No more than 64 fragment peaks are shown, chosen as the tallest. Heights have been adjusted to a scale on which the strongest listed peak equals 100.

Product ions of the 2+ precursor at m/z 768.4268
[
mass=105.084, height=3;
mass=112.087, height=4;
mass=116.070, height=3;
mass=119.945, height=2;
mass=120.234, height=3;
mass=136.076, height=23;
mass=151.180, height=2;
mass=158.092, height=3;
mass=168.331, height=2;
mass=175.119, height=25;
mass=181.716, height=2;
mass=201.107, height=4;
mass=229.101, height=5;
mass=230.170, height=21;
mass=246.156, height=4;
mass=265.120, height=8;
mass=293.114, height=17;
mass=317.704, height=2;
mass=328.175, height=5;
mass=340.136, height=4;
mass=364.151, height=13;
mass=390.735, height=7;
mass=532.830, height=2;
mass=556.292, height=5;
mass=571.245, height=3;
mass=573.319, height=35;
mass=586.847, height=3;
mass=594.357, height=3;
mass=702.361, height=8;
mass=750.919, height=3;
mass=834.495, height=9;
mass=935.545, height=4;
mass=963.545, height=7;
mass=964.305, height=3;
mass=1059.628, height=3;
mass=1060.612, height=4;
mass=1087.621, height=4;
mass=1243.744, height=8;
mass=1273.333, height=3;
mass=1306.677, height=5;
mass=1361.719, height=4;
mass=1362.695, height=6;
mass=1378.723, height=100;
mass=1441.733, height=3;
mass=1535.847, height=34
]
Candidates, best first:
#1 YEALK(tmt)EPMVAR | 0.99
PTMs: a TMT 6/10/11-plex tag on K5 | Formula: C66[13C]4H115N16[15N]O19S | Precursor mass error: +0.7 ppm | Intensity explained: 57% | Bond coverage: 7 of 10 | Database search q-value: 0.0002 | Taxon: Mus musculus | Observed mass: 1534.839 Da
Explained peaks:
[
mass=105.084, height=3 <n/a>;
mass=112.087, height=4 <immonium R-NH3>;
mass=116.070, height=3 <n/a>;
mass=119.945, height=2 <n/a>;
mass=120.234, height=3 <n/a>;
mass=136.076, height=23 <immonium Y>;
mass=151.180, height=2 <n/a>;
mass=158.092, height=3 <y1-NH3>;
mass=168.331, height=2 <n/a>;
mass=175.119, height=25 <y1>;
mass=181.716, height=2 <n/a>;
mass=201.107, height=4 <internal PM-CO>;
mass=229.101, height=5 <internal PM>;
mass=230.170, height=21 <whole tag>;
mass=246.156, height=4 <y2>;
mass=265.120, height=8 <a2>;
mass=293.114, height=17 <b2>;
mass=317.704, height=2 <n/a>;
mass=328.175, height=5 <n/a>;
mass=340.136, height=4 <n/a>;
mass=364.151, height=13 <b3>;
mass=390.735, height=7 <n/a>;
mass=532.830, height=2 <n/a>;
mass=556.292, height=5 <y5-NH3>;
mass=571.245, height=3 <n/a>;
mass=573.319, height=35 <y5>;
mass=586.847, height=3 <n/a>;
mass=594.357, height=3 <n/a>;
mass=702.361, height=8 <y6>;
mass=750.919, height=3 <n/a>;
mass=834.495, height=9 <b5>;
mass=935.545, height=4 <a6>;
mass=963.545, height=7 <b6>;
mass=964.305, height=3 <n/a>;
mass=1059.628, height=3 <y7>;
mass=1060.612, height=4 <n/a>;
mass=1087.621, height=4 <n/a>;
mass=1243.744, height=8 <y9>;
mass=1273.333, height=3 <n/a>;
mass=1306.677, height=5 <n/a>;
mass=1361.719, height=4 <n/a>;
mass=1362.695, height=6 <n/a>;
mass=1378.723, height=100 <n/a>;
mass=1441.733, height=3 <n/a>;
mass=1535.847, height=34 <precursor>
]

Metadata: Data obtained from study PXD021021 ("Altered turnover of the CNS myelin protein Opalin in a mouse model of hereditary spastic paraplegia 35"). The sample analysed here came from Mus musculus. The sample: material: brain myelin; mixed conditions: wild type and FA2H knockout at 6, 13 and 17 months. Protein cleavage by trypsin. Instrument for these spectra: LTQ Orbitrap Velos. The software merged each recognised isotope cluster into one peak at charge 1.